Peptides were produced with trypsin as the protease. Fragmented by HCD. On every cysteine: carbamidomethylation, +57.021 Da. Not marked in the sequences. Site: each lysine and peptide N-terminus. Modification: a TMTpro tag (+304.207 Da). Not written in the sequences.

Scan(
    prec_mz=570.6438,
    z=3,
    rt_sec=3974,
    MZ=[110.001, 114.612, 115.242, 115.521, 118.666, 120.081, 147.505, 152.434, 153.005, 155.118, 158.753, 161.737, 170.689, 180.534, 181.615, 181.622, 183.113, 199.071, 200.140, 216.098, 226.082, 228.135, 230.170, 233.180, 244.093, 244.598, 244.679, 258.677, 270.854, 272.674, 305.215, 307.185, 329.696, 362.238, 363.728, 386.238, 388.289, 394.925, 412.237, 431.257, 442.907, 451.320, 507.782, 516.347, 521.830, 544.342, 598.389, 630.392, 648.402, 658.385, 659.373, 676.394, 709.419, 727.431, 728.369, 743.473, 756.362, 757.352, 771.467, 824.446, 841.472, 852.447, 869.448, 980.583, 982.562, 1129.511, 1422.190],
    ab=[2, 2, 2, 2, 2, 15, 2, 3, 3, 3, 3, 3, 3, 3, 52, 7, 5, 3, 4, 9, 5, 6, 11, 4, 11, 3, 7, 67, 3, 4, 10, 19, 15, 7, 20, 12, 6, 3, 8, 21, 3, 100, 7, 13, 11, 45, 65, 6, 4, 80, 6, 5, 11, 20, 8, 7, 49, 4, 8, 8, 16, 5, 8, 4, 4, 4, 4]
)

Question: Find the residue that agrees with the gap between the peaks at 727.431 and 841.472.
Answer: Taking the difference yields 114.041, in agreement with asparagine (N), residue mass 114.043.

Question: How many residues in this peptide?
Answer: Number of residues: 9.

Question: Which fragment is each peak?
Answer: 451.32 (y1), 598.39 (y2), 727.43 (y3), 841.47 (y4), 362.24 (b1), 756.36 (b4), 869.45 (b5), 709.42 (y3-18), 824.45 (y4-17), 412.24 (y4-18(2+)), 431.26 (b2-98), 544.34 (b3-98), 658.39 (b4-98), 771.47 (b5-98), 728.37 (a4), 200.14 (internal-LN-28), 216.10 (internal-NE-28), 226.08 (internal-NE-18), 228.14 (internal-LN), 244.09 (internal-NE), 120.08 (immonium F), 305.22 (cleaved tag)

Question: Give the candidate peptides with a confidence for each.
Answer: {"GS(+79.97)LNINEFK": "99%"}

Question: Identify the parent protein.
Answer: Protein S100-A13 (S100a13, P97352), residues 31 to 39.

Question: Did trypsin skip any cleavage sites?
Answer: No missed cleavages.

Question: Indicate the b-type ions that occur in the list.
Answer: b1, b4 and b5.

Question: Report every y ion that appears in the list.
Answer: y1, y2, y3 and y4.